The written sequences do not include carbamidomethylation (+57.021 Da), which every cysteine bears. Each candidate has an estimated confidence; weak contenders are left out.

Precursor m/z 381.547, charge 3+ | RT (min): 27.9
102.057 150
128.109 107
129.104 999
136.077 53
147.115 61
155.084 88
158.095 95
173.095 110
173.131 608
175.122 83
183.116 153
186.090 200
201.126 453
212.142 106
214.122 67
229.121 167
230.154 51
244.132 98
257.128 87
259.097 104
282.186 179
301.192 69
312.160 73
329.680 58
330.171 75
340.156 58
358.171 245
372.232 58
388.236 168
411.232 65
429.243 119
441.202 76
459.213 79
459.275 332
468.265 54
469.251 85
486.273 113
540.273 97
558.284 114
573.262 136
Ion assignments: {"147.12": "y1", "201.13": "b2", "429.24": "b4", "230.15": "y2-H2O", "183.12": "b2-H2O", "282.19": "b3-H2O", "411.23": "b4-H2O", "173.13": "a2"}
Candidates: {"TVVEVHETTK": "low"}
Neutral mass: 1141.619 Da

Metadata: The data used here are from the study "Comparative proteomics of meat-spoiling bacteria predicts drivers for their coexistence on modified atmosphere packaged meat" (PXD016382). Conditions of this sample: material: bacterial cells; medium: meat simulation medium; time: exponential growth phase. The sample was digested using trypsin. The instrument in this experiment was Q Exactive HF-X; ions were fragmented by HCD.